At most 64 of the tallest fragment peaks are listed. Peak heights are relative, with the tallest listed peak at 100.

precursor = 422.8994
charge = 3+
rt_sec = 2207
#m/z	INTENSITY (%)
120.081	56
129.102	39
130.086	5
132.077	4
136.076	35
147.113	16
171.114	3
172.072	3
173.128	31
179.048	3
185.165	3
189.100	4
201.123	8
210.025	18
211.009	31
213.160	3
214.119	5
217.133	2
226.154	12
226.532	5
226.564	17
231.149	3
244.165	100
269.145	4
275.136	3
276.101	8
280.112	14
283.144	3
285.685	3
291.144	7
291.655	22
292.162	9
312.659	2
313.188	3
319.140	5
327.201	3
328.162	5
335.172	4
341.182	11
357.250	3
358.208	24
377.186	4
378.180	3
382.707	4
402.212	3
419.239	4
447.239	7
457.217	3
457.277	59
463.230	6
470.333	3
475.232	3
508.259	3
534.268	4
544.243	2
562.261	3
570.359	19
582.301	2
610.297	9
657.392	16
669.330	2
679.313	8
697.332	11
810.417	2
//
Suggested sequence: YKGGGFSIVNPK
Certainty: very strong
PTMs: none
Elemental formula: C59H91N15O16
Precursor mass error: -0.4 ppm
Share of listed intensity explained: 71%
Cleavages seen: 8 of 11
Protein match: ABC-type dipeptide transport system, periplasmic component (Ferpe_1462, H9UDD8)
Order not shown by the fragments: Y1-K2
Peak labels:
- y2, 244.165
- y4, 457.277
- immonium F, 120.081
- y1-H2O, 129.102
- immonium Y, 136.076
- int SI-CO, 173.128
- y3, 358.208
- y5, 570.359
- y6, 657.392
- y1, 147.113
- y2-H2O, 226.154
- y3-NH3, 341.182
- b7, 697.332
- b2, 292.162
- b6, 610.297
- int SI, 201.123
- b7-H2O, 679.313
- b5, 463.230
- int VN, 214.119
- y1-NH3, 130.086
- int GGGF, 319.140
- int IV, 213.160
- y5++, 285.685
- int IV-CO, 185.165
- int IVN, 327.201
- int GGG, 172.072
- b2-NH3, 275.136
- b8, 810.417
- a6, 582.301
- a7, 669.330

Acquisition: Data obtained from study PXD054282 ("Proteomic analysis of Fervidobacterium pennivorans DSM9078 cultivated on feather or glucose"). The sample originates from Fervidobacterium pennivorans DSM 9078. Conditions of this sample: strain: DSM 9078; genome: CP003260. The protease here was trypsin. Which instrument? Orbitrap Exploris 480.